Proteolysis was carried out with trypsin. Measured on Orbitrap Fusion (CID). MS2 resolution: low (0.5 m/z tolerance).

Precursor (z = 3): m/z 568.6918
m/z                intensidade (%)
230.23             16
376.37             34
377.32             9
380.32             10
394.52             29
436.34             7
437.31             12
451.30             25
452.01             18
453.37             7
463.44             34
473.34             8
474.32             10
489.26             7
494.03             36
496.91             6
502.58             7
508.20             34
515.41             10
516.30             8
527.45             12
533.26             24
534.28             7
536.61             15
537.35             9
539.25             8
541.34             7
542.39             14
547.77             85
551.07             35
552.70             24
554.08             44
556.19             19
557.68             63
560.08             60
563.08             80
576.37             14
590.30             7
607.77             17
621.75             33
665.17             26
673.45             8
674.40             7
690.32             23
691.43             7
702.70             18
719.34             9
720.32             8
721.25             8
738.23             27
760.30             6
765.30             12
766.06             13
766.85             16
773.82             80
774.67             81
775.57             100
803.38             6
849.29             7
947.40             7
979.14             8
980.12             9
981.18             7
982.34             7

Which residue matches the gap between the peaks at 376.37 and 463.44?
The residue mass of serine (S) is 87.03, which matches the gap of 87.07.

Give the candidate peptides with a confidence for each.
(tmt)-AK(tmt)ENLNLSK(tmt)
Confidence: 99%

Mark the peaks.
376.37 → y1
377.32 → y1 13C
394.52 → b3^2
451.30 → b4^2
463.44 → y2
508.20 → b5^2
563.08 → parent-H2O^3
576.37 → y3
621.75 → b7^2
665.17 → b8^2
690.32 → y4
691.43 → y4 13C
702.70 → y8^2

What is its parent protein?
WD repeat and HMG-box DNA-binding protein 1 (WDHD1, O75717), residues 1100 to 1108.

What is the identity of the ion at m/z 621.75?
That's b7^2 at m/z 621.75, in other words the first 7 residues (AKENLNL), charge 2+.